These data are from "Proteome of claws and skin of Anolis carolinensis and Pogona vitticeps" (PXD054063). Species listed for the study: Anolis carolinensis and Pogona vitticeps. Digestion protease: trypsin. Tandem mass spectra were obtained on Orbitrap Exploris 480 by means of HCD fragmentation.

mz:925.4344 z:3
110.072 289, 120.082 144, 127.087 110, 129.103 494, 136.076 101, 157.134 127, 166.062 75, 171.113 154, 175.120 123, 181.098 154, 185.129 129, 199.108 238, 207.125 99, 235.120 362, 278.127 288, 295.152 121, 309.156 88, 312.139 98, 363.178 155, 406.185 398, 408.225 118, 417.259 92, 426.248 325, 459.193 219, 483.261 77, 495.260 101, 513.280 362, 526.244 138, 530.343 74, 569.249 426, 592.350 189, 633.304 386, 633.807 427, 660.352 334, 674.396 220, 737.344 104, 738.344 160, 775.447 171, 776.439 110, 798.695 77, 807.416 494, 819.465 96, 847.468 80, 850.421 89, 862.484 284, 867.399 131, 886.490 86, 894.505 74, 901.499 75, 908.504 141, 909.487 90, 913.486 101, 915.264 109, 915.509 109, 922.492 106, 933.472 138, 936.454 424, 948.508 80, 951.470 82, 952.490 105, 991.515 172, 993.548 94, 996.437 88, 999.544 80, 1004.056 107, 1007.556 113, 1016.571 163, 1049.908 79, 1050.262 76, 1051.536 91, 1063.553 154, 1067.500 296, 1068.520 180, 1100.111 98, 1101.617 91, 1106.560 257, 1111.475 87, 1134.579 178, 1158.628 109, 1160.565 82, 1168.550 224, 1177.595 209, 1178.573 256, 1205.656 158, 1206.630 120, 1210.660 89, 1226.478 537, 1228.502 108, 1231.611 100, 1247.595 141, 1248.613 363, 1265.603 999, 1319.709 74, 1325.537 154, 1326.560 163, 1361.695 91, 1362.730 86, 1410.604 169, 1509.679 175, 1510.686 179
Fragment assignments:
* 175.120 = y1
* 426.248 = y4
* 513.280 = y5
* 660.352 = y6
* 807.416 = y7
* 936.454 = y8
* 1067.500 = y9
* 1168.550 = y10
* 1265.603 = y11
* 633.304 = y11^2
* 185.129 = b2
* 592.350 = b6
* 1410.604 = b13
* 1509.679 = b14
* 1247.595 = y11-H2O
* 157.134 = a2
* 309.156 = int PPN
* 408.225 = int PPNV
* 459.193 = int PTME
* 495.260 = int PPNVS
* 120.082 = F immonium
* 633.807 = y11^2+i
* 1510.686 = b14+i
Potential peptides:
1. ALPPNVSNEEEDDVPTMEFFSPGPR: 0.99
Modifications: none
Monoisotopic mass: 2773.2541 Da
Precursor mass error: +9.8 ppm
Bonds covered: 12 of 24
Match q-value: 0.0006
Species: Pogona vitticeps
Measured neutral mass: 2773.281 Da